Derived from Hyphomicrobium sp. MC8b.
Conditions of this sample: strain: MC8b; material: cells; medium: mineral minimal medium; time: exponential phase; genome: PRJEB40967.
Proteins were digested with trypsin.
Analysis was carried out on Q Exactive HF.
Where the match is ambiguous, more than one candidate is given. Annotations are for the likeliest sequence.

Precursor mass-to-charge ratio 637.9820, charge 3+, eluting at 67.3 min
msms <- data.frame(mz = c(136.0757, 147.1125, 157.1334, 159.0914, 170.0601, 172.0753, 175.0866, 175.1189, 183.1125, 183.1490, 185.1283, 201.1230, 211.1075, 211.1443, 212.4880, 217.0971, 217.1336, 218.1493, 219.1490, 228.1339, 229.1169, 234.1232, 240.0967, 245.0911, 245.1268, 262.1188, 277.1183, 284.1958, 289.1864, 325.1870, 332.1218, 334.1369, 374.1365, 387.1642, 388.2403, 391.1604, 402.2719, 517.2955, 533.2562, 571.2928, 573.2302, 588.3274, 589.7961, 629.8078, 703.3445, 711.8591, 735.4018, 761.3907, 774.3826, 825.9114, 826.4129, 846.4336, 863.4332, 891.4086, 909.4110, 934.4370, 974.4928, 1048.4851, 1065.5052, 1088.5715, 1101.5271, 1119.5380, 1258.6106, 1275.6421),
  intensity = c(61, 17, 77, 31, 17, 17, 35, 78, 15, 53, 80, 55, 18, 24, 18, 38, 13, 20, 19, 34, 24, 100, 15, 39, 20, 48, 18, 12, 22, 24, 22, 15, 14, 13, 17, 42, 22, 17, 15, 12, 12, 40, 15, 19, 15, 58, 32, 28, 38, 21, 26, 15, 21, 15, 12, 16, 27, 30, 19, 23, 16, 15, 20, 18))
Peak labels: 175.1189 y1; 388.2403 y3; 1065.5052 y9; 533.2562 y9 2+; 589.7961 y10 2+; 1275.6421 y11; 711.8591 y12 2+; 761.3907 y13 2+; 825.9114 y14 2+; 262.1188 b2; 391.1604 b3; 571.2928 y5-NH3; 934.4370 y8-NH3; 1048.4851 y9-NH3; 1258.6106 y11-NH3; 629.8078 y11-NH3 2+; 703.3445 y12-NH3 2+; 245.0911 b2-NH3; 374.1365 b3-NH3; 234.1232 a2; 183.1490 internal PI-CO; 201.1230 internal EV-CO; 211.1075 internal EV-H2O; 211.1443 internal PI; 217.1336 internal FP-CO; 228.1339 internal IN; 229.1169 internal EV; 245.1268 internal FP; 277.1183 internal FE; 325.1870 internal PIN; 136.0757 imm(Y); 826.4129 y14 2+ isotope
Putative IDs: {"NFEVFPINAYEAEGRR": "99%"}
PTMs: none; Formula: C86H126N24O26; Monoisotopic mass: 1910.9275 Da; Mass error: -1.7 ppm; Explained intensity: 56%; Protein match: Uncharacterized conserved protein, DUF2126 family (SAMN04488557_3179, A0A1I7NS88); Measured neutral mass: 1910.924 Da